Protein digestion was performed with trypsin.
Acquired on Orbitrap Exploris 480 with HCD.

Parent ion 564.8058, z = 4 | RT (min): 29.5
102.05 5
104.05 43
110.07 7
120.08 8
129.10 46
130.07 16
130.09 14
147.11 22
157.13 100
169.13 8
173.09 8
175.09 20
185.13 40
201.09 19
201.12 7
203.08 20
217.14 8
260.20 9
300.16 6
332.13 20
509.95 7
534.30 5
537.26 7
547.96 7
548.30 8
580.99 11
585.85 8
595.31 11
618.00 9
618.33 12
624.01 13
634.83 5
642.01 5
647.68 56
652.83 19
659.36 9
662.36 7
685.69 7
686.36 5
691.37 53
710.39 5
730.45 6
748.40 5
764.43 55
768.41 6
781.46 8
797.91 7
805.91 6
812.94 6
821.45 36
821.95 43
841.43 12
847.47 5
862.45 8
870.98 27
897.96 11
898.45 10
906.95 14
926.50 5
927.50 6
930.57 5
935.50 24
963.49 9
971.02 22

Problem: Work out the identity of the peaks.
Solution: {"147.11": "y1", "260.20": "y2", "595.31": "y10²⁺", "659.36": "y11²⁺", "764.43": "y13²⁺", "509.95": "y13³⁺", "821.45": "y14²⁺", "547.96": "y14³⁺", "870.98": "y15²⁺", "580.99": "y15³⁺", "935.50": "y16²⁺", "624.01": "y16³⁺", "971.02": "y17²⁺", "647.68": "y17³⁺", "691.37": "y18³⁺", "185.13": "b2", "534.30": "b10²⁺", "963.49": "b17²⁺", "129.10": "y1-H2O", "130.09": "y1-NH3", "201.12": "y4-NH3²⁺", "548.30": "y5-NH3", "812.94": "y14-NH3²⁺", "926.50": "y16-H2O²⁺", "157.13": "a2", "173.09": "int AE-CO", "175.09": "int MA-CO", "201.09": "int AE", "203.08": "int MA", "300.16": "int AEV", "332.13": "int MAE", "102.05": "E immonium", "104.05": "M immonium", "110.07": "H immonium", "120.08": "F immonium", "821.95": "y14²⁺ isotope"}

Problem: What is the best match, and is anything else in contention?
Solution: {"ALMAEVNPLKHRMEAFSALK": "99%"}

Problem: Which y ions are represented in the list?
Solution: y1, y2, y10, y11, y13, y14, y15, y16, y17 and y18.

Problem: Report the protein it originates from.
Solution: Peptide chain release factor 2 (prfB, B2UMD9), residues 15 to 34.

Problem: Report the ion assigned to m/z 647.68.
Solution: mz=647.68; ion=y17³⁺; description=the last 17 residues (AEVNPLKHRMEAFSALK), charge 3+

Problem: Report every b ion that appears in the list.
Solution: b2, b10 and b17.